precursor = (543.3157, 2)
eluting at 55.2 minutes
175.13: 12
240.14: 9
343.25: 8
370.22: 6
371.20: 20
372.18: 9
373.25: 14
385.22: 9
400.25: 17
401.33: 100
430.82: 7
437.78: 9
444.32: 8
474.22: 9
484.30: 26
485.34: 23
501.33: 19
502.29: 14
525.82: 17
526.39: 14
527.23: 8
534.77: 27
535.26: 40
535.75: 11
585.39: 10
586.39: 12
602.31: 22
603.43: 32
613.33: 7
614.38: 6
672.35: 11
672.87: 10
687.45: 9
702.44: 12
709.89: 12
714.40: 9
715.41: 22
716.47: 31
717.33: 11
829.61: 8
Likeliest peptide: GSLIITTPQR
Estimated probability: 99%
Competing matches: none
Formula: C47H84N14O15
Calculated monoisotopic mass: 1084.6241 Da
Precursor mass error: -6.6 ppm
Share of listed intensity explained: 31%
Backbone bonds with an ion: 5 of 9
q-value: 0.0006
From protein: RNA helicase (AB1Y20_000349, A0AB34K638)
Precursor neutral mass: 1084.617 Da
Fragment annotation:
175.13: 12 <y1>
240.14: 9 <b3-H2O>
343.25: 8 <a4>
370.22: 6 <n/a>
371.20: 20 <b4>
372.18: 9 <n/a>
373.25: 14 <n/a>
385.22: 9 <n/a>
400.25: 17 <y3>
401.33: 100 <n/a>
430.82: 7 <n/a>
437.78: 9 <n/a>
444.32: 8 <n/a>
474.22: 9 <n/a>
484.30: 26 <b5>
485.34: 23 <n/a>
501.33: 19 <y4>
502.29: 14 <n/a>
525.82: 17 <n/a>
526.39: 14 <n/a>
527.23: 8 <n/a>
534.77: 27 <n/a>
535.26: 40 <precursor-NH3++>
535.75: 11 <n/a>
585.39: 10 <b6>
586.39: 12 <n/a>
602.31: 22 <y5>
603.43: 32 <n/a>
613.33: 7 <n/a>
614.38: 6 <n/a>
672.35: 11 <n/a>
672.87: 10 <n/a>
687.45: 9 <n/a>
702.44: 12 <n/a>
709.89: 12 <n/a>
714.40: 9 <n/a>
715.41: 22 <y6>
716.47: 31 <n/a>
717.33: 11 <n/a>
829.61: 8 <n/a>

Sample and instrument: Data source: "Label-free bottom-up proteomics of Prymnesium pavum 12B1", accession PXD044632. Sample from Prymnesium parvum. Sample conditions: strain: 12B1; material: lyophilized cell pellet; extract: tryptic peptides (urea/SDS lysate). The protease used was trypsin. Instrument = Orbitrap Fusion; fragmentation = CID. Fragment tolerance: 0.5 m/z.